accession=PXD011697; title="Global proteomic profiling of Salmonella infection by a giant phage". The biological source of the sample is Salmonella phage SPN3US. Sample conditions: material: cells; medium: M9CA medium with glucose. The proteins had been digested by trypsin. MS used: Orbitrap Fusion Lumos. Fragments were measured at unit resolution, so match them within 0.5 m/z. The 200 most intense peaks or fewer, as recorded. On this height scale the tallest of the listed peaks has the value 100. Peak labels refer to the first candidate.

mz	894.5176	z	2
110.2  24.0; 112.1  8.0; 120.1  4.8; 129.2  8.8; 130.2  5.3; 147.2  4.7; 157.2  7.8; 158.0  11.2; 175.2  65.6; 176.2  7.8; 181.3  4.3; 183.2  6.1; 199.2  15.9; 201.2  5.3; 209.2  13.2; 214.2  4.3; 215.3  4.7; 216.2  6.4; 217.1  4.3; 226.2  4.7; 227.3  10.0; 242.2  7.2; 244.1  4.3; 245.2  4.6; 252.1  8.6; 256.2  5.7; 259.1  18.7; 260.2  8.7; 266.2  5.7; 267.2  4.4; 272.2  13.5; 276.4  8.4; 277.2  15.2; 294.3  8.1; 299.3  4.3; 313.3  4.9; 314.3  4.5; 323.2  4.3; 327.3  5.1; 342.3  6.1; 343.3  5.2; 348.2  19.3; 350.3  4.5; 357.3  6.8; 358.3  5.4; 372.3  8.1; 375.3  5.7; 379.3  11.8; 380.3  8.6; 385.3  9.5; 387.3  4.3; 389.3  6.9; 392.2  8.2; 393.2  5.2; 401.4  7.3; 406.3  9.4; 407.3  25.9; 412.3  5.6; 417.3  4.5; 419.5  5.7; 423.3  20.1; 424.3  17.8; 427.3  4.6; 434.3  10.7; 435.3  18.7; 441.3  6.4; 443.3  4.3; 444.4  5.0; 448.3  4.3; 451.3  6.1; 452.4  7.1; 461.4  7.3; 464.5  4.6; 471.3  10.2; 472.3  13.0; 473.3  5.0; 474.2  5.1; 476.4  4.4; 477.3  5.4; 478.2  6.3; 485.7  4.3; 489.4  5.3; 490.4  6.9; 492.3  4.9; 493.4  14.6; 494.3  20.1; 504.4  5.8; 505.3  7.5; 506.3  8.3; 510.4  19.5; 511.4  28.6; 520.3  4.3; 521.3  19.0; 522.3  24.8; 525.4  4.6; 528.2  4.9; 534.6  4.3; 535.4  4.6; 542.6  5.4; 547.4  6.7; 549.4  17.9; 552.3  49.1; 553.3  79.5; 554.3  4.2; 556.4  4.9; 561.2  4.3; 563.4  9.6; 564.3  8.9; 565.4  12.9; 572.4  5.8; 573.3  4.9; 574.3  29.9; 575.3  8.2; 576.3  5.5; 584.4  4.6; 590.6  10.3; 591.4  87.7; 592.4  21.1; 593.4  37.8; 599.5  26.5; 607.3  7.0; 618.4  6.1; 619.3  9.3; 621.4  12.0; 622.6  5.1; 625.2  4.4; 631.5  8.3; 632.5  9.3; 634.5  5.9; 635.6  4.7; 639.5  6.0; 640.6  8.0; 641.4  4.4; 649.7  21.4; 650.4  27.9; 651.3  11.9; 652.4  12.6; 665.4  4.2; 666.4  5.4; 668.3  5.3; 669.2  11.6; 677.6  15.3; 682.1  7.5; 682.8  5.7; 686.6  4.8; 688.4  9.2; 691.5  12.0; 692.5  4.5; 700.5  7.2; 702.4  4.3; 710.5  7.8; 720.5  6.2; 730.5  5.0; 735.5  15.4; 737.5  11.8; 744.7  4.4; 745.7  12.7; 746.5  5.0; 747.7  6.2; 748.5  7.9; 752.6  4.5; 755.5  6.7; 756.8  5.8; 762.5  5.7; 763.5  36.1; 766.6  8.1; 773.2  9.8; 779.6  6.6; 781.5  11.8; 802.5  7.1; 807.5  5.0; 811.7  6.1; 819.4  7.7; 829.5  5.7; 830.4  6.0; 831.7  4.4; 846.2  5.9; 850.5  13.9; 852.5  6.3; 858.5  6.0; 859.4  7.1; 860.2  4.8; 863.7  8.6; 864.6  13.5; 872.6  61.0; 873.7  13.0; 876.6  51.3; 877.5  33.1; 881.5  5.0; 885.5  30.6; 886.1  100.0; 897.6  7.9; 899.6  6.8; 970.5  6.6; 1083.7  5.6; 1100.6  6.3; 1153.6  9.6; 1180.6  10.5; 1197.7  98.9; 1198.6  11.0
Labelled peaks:
175.2  y1 +R
276.4  y2 +T
389.3  y3 +L
490.4  y4 +T
1100.6  y10
1197.7  y11 +P
677.6  y12 2+ +R
781.5  y14 2+ +AH
227.3  b2 +LL
435.3  b4 +AH
899.6  b8
372.3  y3-NH3
209.2  b2-H2O
417.3  b4-H2O
199.2  a2
407.3  a4
563.4  a5
574.3  y5-NH3 or b5-NH3
591.4  y5 or b5
599.5  y11 2+ or b11 2+
688.4  b6 or y6-NH3
885.5  parent-H2O 2+
110.2  imm(H)
1198.6  y11 isotope
Ranking:
  LLAHRPPNALNTTLTR - 99%
PTMs: none | Chemical formula: C78H134N26O22 | Calculated mass: 1787.0166 Da | Mass error: +2.3 ppm | Bonds covered: 9 of 15 | Measured neutral mass: 1787.021 Da